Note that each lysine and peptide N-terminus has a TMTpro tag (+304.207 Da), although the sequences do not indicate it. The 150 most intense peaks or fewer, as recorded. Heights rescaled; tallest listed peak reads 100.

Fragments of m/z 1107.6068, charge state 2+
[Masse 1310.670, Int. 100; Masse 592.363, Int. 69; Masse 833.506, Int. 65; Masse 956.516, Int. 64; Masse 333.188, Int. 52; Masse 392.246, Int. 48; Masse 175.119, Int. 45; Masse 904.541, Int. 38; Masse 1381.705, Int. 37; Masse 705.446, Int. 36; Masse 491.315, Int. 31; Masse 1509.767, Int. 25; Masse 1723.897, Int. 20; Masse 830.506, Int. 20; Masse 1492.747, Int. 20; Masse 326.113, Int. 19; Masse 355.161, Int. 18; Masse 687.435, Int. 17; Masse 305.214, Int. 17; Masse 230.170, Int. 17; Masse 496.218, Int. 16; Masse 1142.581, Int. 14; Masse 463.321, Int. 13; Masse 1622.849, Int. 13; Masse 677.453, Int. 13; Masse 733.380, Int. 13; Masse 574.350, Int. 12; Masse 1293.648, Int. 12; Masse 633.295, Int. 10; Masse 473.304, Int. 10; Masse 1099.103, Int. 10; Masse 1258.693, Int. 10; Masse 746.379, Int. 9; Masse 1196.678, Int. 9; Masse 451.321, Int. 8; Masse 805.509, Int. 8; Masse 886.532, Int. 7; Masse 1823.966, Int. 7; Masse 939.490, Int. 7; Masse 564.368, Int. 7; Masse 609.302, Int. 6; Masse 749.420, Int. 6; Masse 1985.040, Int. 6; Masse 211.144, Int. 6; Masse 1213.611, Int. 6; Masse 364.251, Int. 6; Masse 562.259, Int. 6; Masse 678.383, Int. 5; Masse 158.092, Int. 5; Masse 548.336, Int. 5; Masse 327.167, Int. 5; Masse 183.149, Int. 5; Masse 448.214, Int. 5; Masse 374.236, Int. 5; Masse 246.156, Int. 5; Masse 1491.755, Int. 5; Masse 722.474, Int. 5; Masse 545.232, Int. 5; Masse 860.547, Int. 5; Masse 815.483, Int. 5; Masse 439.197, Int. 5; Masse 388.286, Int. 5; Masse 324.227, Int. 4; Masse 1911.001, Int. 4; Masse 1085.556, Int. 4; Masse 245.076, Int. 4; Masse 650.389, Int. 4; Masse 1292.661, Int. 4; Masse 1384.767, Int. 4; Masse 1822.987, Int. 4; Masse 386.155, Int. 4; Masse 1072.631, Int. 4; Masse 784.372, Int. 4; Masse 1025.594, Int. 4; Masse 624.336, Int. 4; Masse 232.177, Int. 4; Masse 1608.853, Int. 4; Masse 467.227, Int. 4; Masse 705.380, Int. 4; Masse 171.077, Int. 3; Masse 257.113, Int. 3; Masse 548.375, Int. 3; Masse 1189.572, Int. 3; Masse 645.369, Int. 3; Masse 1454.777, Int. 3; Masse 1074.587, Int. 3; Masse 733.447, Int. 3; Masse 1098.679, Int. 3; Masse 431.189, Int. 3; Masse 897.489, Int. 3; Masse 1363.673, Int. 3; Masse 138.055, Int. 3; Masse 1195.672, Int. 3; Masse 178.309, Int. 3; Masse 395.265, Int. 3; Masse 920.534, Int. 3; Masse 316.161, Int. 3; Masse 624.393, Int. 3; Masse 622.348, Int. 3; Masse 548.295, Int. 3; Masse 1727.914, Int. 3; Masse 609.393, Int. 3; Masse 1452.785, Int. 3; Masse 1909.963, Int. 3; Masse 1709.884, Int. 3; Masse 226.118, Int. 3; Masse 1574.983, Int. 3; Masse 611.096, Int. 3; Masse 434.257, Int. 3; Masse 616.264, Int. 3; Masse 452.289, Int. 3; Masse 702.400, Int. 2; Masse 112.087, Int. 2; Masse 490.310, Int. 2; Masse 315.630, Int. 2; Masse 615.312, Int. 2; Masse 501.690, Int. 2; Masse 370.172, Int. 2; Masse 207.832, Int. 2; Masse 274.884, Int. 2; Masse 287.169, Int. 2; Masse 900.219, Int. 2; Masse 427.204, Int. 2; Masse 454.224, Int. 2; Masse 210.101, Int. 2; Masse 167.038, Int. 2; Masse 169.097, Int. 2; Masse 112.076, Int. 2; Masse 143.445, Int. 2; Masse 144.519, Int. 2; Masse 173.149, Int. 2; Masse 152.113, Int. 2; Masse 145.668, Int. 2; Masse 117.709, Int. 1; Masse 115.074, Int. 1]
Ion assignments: y13 at 1310.670; b3 at 592.363; b5 at 833.506; y9 at 956.516; y3 at 333.188; b1 at 392.246; y1 at 175.119; b6 at 904.541; y14 at 1381.705; b4 at 705.446; b2 at 491.315; y15 at 1509.767; y17 at 1723.897; y15-NH3 at 1492.747; internal PAGE at 355.161; b4-H2O at 687.435; cleaved tag at 305.214; y11 at 1142.581; a2 at 463.321; y16 at 1622.849; a4 at 677.453; b3-H2O at 574.350; y13-NH3 at 1293.648; y6 at 633.295; b2-H2O at 473.304; b10 at 1258.693; y7 at 746.379; a5 at 805.509; b6-H2O at 886.532; y9-NH3 at 939.490; a3 at 564.368; internal PL at 211.144; y12 at 1213.611; a1 at 364.251; y5 at 562.259; y1-NH3 at 158.092; internal PL-CO at 183.149; y4 at 448.214; y2 at 246.156; y15-H2O at 1491.755; y5-NH3 at 545.232; internal PLL at 324.227; y10 at 1085.556; y13-H2O at 1292.661; b8 at 1072.631; internal PLLAND at 624.336; y4-NH3 at 431.189; internal PLLA at 395.265; y3-NH3 at 316.161; internal PAG at 226.118; y6-NH3 at 616.264; immonium R-NH3 at 112.087; internal AP at 169.097
Likeliest peptide: SVTIQAPAGEPLLANDSAR
Match confidence: almost certain, 99%
Not ruled out: none
Modifications: only the fixed ones; Bond coverage: 17 of 18; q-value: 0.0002; Source protein: Vang-like protein 1 (Vangl1, Q80Z96); Neutral mass: 2213.199 Da; Stretches of unproven order: P11-L12

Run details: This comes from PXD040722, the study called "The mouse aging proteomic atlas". Organism: Mus musculus. Sample conditions: strain: C57BL/6J; genotype: wild type; mixed in run: ages 6, 15, 24 and 30 months. Enzyme: trypsin. For these measurements the instrument was Orbitrap Fusion Lumos.